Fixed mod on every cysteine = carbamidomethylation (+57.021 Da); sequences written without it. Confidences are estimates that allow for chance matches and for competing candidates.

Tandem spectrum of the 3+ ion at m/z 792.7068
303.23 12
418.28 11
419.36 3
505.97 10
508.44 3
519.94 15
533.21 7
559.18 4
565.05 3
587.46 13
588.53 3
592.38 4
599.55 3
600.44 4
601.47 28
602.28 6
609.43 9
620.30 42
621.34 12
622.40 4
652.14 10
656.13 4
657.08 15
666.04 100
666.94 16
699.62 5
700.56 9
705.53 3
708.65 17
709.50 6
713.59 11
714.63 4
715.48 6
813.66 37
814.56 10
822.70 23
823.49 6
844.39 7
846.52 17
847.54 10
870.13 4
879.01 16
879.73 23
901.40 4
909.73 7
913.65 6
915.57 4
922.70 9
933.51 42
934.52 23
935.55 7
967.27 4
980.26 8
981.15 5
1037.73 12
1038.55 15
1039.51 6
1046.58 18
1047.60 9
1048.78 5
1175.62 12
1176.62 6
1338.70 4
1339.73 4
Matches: {"LSDQDREGHYEISLLSDDGAR": 0.99}
Modified residues: none
Error: -0.2 ppm
Share of listed intensity explained: 72%
Cleavages seen: 13 of 20
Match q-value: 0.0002
Observed mass: 2375.099 Da
Stretches of unproven order: L1-Q4, R6-E7, G19-R21
Fragment matches: 303.23 (y3+) | 418.28 (y4+) | 419.36 (y4+ M+1) | 519.94 (b9++) | 533.21 (y5+) | 559.18 (b5+) | 592.38 (b10-H2O++) | 601.47 (b10++) | 620.30 (y6+) | 621.34 (y6+ M+1) | 666.04 (b11++) | 713.59 (b12-H2O++) | 813.66 (b14-H2O++) | 822.70 (b14++ or y15-H2O++) | 844.39 (b7+) | 846.52 (y8+) | 847.54 (y8+ M+1) | 870.13 (b15-H2O++) | 879.01 (b15++) | 901.40 (b8+) | 909.73 (y16++) | 913.65 (b16-H2O++) | 915.57 (y9-H2O+) | 922.70 (b16++) | 933.51 (y9+) | 934.52 (y9+ M+1) | 967.27 (y17++) | 980.26 (b17++) | 1037.73 (b18++) | 1038.55 (b9+) | 1039.51 (b9+ M+1) | 1046.58 (y10+) | 1047.60 (y10+ M+1) | 1175.62 (y11+) | 1176.62 (y11+ M+1) | 1338.70 (y12+) | 1339.73 (y12+ M+1)

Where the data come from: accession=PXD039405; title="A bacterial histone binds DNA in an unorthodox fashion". Experimental condition: organism: Bdellovibrio bacteriovorus; material: cells; extract: sucrose gradient top fraction (soluble cytosolic proteins); method: LTQ Orbitrap Velos, CID, 120 min stepped gradient. Cleaved with trypsin. For these spectra the fragmentation method was CID. Fragment tolerance: 0.5 m/z.